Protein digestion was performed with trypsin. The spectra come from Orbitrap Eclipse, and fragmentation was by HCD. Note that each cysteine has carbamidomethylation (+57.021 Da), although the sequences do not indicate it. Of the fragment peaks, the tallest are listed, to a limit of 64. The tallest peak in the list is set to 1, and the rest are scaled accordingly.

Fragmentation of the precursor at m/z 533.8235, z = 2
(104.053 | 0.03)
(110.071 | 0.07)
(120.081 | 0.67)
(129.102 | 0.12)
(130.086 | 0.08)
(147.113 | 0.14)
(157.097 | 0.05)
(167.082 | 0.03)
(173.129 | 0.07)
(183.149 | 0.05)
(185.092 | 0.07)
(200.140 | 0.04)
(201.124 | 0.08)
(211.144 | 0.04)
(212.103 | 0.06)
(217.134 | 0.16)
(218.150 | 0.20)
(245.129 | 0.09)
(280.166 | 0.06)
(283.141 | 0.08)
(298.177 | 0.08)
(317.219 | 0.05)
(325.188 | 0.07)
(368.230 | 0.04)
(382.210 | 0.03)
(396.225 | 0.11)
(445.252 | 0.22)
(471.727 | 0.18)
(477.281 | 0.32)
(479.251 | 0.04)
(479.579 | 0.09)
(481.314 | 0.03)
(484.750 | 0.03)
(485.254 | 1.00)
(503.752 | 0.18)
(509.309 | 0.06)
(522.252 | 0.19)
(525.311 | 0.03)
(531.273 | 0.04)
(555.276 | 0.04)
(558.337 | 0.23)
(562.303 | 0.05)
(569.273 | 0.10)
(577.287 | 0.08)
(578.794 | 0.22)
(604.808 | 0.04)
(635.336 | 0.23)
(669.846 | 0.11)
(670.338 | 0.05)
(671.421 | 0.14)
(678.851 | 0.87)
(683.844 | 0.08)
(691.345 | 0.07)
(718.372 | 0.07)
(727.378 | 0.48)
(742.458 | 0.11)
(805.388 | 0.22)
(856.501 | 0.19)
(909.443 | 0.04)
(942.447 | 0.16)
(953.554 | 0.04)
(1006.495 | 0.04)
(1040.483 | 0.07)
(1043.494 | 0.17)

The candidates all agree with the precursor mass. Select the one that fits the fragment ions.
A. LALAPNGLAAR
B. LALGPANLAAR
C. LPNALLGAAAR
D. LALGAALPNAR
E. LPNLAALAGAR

LPNALLGAAAR, choice C. Totals of matched b and y ions: 2 for A, 2 for B, 11 for C, 2 for D and 8 for E.

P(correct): 99%
Interpreted peaks: 183.15 = a2; 211.14 = b2; 325.19 = b3; 368.23 = a4; 396.23 = b4; 445.25 = y5; 477.28 = y10²⁺; 481.31 = a5; 509.31 = b5; 525.31 = precursor-NH3²⁺; 558.34 = y6; 671.42 = y7; 742.46 = y8; 856.50 = y9; 953.55 = y10